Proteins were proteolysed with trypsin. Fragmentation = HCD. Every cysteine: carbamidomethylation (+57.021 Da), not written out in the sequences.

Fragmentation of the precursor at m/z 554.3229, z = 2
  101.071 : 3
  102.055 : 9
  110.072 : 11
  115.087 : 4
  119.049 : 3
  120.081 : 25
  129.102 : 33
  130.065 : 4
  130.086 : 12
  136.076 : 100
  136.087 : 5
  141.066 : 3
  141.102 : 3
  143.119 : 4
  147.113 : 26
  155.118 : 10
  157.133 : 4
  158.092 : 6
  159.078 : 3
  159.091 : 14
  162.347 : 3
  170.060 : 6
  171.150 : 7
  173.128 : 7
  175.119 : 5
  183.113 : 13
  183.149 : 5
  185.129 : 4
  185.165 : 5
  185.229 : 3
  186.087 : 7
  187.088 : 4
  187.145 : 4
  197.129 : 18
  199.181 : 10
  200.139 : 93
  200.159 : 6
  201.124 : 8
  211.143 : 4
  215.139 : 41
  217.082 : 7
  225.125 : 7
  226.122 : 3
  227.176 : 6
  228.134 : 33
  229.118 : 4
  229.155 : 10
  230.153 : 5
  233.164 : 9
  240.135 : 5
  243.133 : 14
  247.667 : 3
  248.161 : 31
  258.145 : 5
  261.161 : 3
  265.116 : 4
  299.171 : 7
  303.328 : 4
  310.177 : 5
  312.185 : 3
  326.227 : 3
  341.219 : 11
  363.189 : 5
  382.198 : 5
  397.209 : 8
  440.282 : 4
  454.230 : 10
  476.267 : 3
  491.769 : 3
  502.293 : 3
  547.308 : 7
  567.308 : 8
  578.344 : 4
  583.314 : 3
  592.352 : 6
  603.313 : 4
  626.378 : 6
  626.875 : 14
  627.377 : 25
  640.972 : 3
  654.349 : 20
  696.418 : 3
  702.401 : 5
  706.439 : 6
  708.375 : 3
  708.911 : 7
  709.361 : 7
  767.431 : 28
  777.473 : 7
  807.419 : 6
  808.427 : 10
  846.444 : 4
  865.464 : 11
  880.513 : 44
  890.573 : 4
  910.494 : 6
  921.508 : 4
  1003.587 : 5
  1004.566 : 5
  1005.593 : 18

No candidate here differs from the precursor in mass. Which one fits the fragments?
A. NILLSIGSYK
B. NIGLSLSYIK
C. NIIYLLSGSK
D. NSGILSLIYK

A = NILLSIGSYK. Tally of matched b and y ions: 9 for A, 3 for B, 5 for C and 2 for D.

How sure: 99%
What each peak is: 147.113 [y1] | 310.177 [y2] | 397.209 [y3] | 454.230 [y4] | 654.349 [y6] | 767.431 [y7] | 880.513 [y8] | 228.134 [b2] | 341.219 [b3] | 129.102 [y1-H2O] | 130.086 [y1-NH3] | 200.139 [a2] | 240.135 [internal-SIG-H2O] | 258.145 [internal-SIG] | 136.076 [imm Y]